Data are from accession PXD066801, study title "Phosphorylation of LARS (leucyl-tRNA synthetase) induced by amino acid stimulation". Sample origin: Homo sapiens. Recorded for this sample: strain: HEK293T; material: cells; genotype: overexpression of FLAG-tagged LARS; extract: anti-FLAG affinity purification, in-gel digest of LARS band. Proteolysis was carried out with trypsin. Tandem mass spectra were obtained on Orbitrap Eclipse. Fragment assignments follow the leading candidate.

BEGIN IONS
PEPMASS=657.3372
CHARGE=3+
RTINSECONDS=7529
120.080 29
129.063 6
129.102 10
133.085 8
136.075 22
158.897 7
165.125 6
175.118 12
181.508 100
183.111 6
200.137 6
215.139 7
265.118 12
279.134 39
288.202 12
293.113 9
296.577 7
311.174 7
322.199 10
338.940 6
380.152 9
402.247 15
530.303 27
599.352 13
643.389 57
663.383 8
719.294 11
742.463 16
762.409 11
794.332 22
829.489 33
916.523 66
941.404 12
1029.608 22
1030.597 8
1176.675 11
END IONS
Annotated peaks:
| m/z | ion |
|---|---|
| 175.118 | y1 +R |
| 288.202 | y2 +L |
| 402.247 | y3 +N |
| 530.303 | y4 +Q |
| 643.389 | y5 +I |
| 322.199 | y5++ |
| 742.463 | y6 +V |
| 829.489 | y7 +S |
| 916.523 | y8 +S |
| 1029.608 | y9 +L |
| 1176.675 | y10 +F |
| 293.113 | b2 +YE |
| 380.152 | b3 +S |
| 794.332 | b7 |
| 941.404 | b8 +F |
| 265.118 | a2 |
| 120.080 | Imm-F |
| 136.075 | Imm-Y |
Call: YESASQQFLSSVIQNLR
Chance of being right: 99%
Other contenders: none close
Modifications: none; Monoisotopic mass: 1968.9905 Da; Precursor error: -0.4 ppm; Bonds covered: 12 of 16; Protein: 26S proteasome non-ATPase regulatory subunit 1 (PSMD1, Q99460); Location: 253-269; Measured neutral mass: 1968.990 Da